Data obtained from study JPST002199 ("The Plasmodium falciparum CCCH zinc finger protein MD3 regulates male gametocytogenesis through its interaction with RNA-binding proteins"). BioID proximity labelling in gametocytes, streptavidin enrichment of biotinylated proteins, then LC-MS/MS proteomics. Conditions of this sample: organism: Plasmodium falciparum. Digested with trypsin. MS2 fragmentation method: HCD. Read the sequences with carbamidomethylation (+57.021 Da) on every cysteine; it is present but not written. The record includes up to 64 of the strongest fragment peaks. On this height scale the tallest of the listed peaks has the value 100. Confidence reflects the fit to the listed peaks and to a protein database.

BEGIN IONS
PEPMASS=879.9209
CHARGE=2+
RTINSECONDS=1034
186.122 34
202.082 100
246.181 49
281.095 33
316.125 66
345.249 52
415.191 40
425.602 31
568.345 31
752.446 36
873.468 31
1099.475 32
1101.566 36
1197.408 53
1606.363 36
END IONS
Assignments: 246.181 = y2+ +VK, 345.249 = y3+ +V, 873.468 = y8+, 1101.566 = y10+ +NN, 202.082 = b2+ +SN, 316.125 = b3+ +N, 415.191 = b4+ +V
Assignment: SNNVENNNNNNSVVVK
Match confidence: fairly high, 90%
Mods: none; Chemical formula: C69H115N25O29; Error: -1.1 ppm; Peptide ends: one end was not made by the enzyme; Order not shown by the fragments: S1-N2, E5-N6, N9-V13, V15-K16